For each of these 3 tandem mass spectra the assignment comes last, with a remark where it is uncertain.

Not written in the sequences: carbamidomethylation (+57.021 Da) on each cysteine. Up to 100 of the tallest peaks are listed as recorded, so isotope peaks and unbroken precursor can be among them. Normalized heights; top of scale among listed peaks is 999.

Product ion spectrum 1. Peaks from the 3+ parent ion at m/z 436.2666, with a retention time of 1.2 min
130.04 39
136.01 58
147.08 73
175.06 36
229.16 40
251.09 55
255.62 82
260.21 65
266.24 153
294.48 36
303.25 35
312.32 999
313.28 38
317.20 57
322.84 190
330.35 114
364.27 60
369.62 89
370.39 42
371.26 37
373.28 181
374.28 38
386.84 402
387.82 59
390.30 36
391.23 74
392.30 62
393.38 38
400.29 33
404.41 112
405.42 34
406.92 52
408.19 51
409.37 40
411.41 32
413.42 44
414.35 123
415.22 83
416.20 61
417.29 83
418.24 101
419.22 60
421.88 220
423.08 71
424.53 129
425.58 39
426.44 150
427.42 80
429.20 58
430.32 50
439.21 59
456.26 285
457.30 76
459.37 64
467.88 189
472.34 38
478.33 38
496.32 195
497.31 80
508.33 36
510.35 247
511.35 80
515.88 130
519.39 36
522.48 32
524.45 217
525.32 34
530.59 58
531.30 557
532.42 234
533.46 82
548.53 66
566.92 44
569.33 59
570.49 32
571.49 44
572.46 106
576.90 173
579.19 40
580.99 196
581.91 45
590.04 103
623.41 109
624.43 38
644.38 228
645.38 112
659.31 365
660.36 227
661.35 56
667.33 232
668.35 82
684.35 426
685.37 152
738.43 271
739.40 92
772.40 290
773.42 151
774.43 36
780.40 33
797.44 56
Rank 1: (+26)-KGPFIDLHLLK
Est. probability: 80%
Not ruled out: -
What each peak is: y1 (147.08), y2 (260.21), y3 (373.28), y4 (510.35), y5 (623.41), y5(2+) (312.32), y6 (738.43), y7(2+) (426.44), y10(2+) (576.90), b4 (456.26), b5 (569.33), b6 (684.35), b7 (797.44), b8(2+) (467.88), b9(2+) (524.45), b10(2+) (580.99), b4-17 (439.21), y3 isotope (374.28), b4 isotope (457.30), y4 isotope (511.35), y5 isotope (624.43), b6 isotope (685.37), y6 isotope (739.40)

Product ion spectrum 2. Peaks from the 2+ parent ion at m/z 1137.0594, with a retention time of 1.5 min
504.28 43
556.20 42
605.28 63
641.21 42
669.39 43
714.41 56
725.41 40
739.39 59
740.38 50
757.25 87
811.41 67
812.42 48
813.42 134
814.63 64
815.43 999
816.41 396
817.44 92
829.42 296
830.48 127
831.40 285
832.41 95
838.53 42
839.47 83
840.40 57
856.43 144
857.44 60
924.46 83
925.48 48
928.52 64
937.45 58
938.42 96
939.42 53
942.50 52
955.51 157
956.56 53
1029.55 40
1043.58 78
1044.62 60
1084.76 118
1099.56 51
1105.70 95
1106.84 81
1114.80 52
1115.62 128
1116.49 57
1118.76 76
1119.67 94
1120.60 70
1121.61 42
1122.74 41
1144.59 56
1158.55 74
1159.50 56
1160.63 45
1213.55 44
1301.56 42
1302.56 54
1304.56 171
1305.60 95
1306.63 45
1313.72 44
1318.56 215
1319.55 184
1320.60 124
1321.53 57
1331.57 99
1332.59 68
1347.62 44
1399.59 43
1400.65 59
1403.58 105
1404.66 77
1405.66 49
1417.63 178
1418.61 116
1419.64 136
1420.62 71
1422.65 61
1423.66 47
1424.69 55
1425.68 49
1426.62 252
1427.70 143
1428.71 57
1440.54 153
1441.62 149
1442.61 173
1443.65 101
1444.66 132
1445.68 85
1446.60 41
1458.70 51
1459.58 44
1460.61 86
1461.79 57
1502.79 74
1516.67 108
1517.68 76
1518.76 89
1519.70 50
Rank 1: NSVIDEVVVCDTIPLS(fo)DEIK
Est. probability: 35%
Not ruled out: -
What each peak is: y4 (504.28), y7 (829.42), y8 (942.50), y9 (1043.58), y10 (1158.55), y11 (1318.56), y12 (1417.63), y13 (1516.67), b7 (757.25), b8 (856.43), b9 (955.51), b10 (1115.62), b12 (1331.57), b13 (1444.66), y6-18 (714.41), y7-18 (811.41), y8-18 (924.46), y11-17 (1301.56), y12-18 (1399.59), y12-17 (1400.65), b6-17 (641.21), b7-18 (739.39), b8-17 (839.47), b9-18 (937.45), b9-17 (938.42), b11-17 (1213.55), b13-18 (1426.62), y7 isotope (830.48), b8-17 isotope (840.40), b8 isotope (857.44), b9-17 isotope (939.42), b9 isotope (956.56), y9 isotope (1044.62), b10 isotope (1116.49), y10 isotope (1159.50), y11 isotope (1319.55), b12 isotope (1332.59), y12 isotope (1418.61), b13 isotope (1445.68), y13 isotope (1517.68)

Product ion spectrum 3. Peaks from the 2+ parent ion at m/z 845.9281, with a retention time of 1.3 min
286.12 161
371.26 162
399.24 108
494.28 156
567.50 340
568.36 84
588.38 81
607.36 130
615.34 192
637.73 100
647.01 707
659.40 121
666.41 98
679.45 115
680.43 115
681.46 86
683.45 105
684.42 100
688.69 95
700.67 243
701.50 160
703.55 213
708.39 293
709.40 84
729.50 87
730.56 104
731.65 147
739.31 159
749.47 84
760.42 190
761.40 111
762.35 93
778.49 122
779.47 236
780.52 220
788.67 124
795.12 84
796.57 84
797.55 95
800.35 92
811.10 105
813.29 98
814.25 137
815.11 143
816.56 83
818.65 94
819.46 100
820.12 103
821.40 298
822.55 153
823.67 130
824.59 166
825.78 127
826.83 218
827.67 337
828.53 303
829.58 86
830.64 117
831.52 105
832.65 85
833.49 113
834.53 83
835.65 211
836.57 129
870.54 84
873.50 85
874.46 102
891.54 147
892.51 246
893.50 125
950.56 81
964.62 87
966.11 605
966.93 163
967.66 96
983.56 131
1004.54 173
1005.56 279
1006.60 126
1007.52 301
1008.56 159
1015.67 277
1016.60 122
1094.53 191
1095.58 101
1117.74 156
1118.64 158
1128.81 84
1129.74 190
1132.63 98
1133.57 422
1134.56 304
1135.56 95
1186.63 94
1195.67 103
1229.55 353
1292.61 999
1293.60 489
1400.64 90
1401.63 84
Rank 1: LGDLPTSGQ(deam)ITLFDGR
Est. probability: 98%
Not ruled out: -
Precursor mass error: -9.3 ppm
Explained intensity: 30%
What each peak is: y4 (494.28), y5 (607.36), y6 (708.39), y7 (821.40), y8 (950.56), y9 (1007.52), y10 (1094.53), y11 (1195.67), y12 (1292.61), y12(2+) (647.01), y13(2+) (703.55), b3 (286.12), b4 (399.24), b10 (983.56), b7-18 (666.41), a4 (371.26), y6 isotope (709.40), y7 isotope (822.55), y9 isotope (1008.56), y10 isotope (1095.58), y12 isotope (1293.60)

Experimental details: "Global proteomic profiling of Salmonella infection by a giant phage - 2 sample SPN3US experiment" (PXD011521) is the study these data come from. enzyme=trypsin. Source instrument: LTQ Orbitrap Velos. Fragment m/z values are accurate only to about 0.5.